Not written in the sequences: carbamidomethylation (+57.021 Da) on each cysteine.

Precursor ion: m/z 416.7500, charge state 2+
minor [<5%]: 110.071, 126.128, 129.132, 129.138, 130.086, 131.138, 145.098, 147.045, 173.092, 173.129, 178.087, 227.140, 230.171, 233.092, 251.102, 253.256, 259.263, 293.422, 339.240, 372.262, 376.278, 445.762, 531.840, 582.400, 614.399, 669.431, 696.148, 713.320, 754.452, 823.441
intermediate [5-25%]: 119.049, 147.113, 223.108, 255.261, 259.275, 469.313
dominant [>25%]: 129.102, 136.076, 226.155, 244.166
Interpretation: YSLPKPK (about even, 50%) or YSIPKPK (about even, 50%)
Observed mass: 831.485 Da
Peak assignments under the best match:
129.102  y_1-H2O
130.086  y_1-NH3
136.076  immonium Y
147.113  y_1
223.108  a_2
226.155  y_2-H2O
227.140  y_2-NH3
233.092  b_2-H2O
244.166  y_2
251.102  b_2
339.240  internal LPK
372.262  y_3
469.313  y_4
582.400  y_5
669.431  y_6

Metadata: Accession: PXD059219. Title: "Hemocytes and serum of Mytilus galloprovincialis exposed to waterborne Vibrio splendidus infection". The analysed material came from Mytilus galloprovincialis. Mediterranean mussels were challenged with waterborne Vibrio splendidus for 24 hours and hemolymph proteomes were compared with unchallenged controls. Hemocytes and serum were analysed separately, each as a TMT 10-plex of 5 control and 5 infected pools, fractionated into 8 high-pH fractions. Protein digestion was performed with trypsin. MS used: LTQ Orbitrap Elite.